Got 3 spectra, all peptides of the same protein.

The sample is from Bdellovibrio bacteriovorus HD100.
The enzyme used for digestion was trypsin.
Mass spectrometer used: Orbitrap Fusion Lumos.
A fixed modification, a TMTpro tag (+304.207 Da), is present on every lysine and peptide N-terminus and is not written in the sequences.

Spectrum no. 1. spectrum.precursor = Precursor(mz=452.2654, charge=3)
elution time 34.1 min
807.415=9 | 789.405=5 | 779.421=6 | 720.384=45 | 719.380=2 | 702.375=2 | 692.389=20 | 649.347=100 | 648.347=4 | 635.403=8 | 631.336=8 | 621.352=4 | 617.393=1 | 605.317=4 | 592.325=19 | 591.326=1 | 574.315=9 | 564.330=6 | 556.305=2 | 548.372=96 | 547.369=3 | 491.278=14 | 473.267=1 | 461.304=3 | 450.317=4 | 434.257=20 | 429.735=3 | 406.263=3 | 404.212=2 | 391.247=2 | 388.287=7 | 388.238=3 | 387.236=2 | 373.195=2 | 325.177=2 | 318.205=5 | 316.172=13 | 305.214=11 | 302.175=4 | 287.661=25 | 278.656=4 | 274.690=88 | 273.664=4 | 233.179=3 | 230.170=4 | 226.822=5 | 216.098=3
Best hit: EGTGASPK, probability 99%
Ion assignments: internal GTG at 216.098, y2++ at 274.690, cleaved tag at 305.214, y3++ at 318.205, a1+ at 406.263, b1+ at 434.257, b2-H2O+ at 473.267, b2+ at 491.278, y2+ at 548.372, a3+ at 564.330, b3-H2O+ at 574.315, b3+ at 592.325, y3-H2O+ at 617.393, a4+ at 621.352, b4-H2O+ at 631.336, y3+ at 635.403, b4+ at 649.347, a5+ at 692.389, b5-H2O+ at 702.375, b5+ at 720.384, a6+ at 779.421, b6-H2O+ at 789.405, b6+ at 807.415

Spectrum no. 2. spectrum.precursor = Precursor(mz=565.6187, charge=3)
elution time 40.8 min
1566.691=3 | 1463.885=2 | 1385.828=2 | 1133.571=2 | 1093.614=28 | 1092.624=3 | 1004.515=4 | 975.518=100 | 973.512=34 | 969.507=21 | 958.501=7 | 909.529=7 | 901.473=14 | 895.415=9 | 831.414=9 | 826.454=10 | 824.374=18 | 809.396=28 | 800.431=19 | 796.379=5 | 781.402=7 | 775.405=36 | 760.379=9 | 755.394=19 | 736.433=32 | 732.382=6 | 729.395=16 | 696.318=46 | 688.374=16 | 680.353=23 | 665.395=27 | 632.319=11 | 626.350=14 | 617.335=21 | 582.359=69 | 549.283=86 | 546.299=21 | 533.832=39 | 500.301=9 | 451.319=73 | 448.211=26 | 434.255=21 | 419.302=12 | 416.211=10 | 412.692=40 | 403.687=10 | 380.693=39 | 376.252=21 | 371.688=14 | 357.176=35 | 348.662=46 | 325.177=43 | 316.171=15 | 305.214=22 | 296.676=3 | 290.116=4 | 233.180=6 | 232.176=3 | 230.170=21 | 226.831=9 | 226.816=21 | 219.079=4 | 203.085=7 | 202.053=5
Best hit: EDM(+15.99)QAAM(+15.99)MK, probability 99%
Ion assignments: internal AAM(+15.99) at 290.116, cleaved tag at 305.214, b1+ at 434.255, y1+ at 451.319, b2+ at 549.283, y2+ at 582.359, b3-CH4SO+ at 632.319, y3-CH4SO+ at 665.395, b3+ at 696.318, y3+ at 729.395, y4-CH4SO+ at 736.433, b4-CH4SO+ at 760.379, a4+ at 796.379, y4+ at 800.431, b4+ at 824.374, b5-CH4SO+ at 831.414, b5+ at 895.415

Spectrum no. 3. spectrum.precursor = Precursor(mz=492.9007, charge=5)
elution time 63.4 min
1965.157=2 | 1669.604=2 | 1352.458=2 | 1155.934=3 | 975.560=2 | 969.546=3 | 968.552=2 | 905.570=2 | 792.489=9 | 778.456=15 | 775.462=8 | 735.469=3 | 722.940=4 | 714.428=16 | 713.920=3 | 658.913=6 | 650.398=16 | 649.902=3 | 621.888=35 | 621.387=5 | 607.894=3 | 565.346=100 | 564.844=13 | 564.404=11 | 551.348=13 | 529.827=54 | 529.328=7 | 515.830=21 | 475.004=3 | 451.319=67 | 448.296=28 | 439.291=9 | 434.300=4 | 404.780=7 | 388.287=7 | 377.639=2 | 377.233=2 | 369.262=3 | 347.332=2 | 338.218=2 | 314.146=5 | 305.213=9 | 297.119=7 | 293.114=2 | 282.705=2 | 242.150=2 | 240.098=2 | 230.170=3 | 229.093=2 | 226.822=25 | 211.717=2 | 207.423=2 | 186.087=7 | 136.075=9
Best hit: KASYAIGQQIGGNLK, probability 99%
Ion assignments: imm(Y) at 136.075, internal GQ at 186.087, internal GGN at 229.093, internal QI at 242.150, y2++ at 282.705, cleaved tag at 305.213, internal GQQ at 314.146, b1++ at 369.262, b2++ at 404.780, b3-H2O++ at 439.291, b3++ at 448.296, y1+ at 451.319, b4++ at 529.827, y2+ at 564.404, b5++ at 565.346, b6++ at 621.888, b7++ at 650.398, b8++ at 714.428, y4+ at 735.469, y5-NH3+ at 775.462, b9++ at 778.456, y5+ at 792.489, y6+ at 905.570

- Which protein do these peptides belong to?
  Peptidyl-prolyl cis-trans isomerase (fkpA, Q6MK44).

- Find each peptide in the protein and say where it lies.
  KASYAIGQQIGGNLK (32-46), EDMQAAMMK (74-82), EGTGASPK (129-136).

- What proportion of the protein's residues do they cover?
  32 of 231 residues; coverage 14%.